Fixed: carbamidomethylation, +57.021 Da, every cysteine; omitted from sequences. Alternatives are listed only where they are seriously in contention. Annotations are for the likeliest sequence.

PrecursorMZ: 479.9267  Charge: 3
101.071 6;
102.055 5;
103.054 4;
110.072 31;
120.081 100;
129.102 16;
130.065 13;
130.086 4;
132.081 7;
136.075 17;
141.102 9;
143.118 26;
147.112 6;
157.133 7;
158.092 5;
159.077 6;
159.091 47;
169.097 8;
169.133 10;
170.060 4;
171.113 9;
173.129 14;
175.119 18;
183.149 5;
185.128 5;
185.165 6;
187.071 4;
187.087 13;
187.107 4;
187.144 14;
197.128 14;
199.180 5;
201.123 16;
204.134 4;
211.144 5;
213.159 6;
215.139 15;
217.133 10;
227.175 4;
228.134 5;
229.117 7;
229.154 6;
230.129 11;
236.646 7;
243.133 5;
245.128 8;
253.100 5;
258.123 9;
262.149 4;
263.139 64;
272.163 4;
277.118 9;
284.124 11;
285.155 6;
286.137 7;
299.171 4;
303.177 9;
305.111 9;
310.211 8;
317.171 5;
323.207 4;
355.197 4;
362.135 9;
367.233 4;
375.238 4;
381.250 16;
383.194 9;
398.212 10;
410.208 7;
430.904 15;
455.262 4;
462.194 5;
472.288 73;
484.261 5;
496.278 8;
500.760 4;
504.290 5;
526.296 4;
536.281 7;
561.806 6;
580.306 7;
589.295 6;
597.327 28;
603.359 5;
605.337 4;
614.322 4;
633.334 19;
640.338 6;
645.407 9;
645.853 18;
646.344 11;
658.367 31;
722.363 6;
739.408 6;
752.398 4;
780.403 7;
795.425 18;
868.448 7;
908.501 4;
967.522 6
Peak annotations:
imm H 110.072
imm F 120.081
y1-NH3 158.092
imm W 159.091
y1 175.119
a2 217.133
y4-NH3^2 228.134
y4^2 236.646
b2 245.128
y2 262.149
int(PAD) 284.124
y3 375.238
int(PADV) 383.194
y6^2 398.212
y11^3 430.904
y4-NH3 455.262
y4 472.288
int(PADVL) 496.278
y8^2 504.290
y9^2 561.806
y10^2 597.327
int(PADVLH) 633.334
y11^2 645.853
y5 658.367
b7 780.403
y6 795.425
y7 908.501
Proposed peptides:
1. FPADVLHWPLSR, almost certain
PTMs: none
Share of listed intensity explained: 45%
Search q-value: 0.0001
Order taken from the database: none

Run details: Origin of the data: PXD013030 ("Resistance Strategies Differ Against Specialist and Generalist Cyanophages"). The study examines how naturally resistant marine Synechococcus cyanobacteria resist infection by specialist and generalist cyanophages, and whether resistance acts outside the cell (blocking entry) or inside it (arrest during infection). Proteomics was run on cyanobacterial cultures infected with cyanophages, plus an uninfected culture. Digestion protease: trypsin. The mass spectrometer used was Q Exactive, with HCD as the fragmentation method.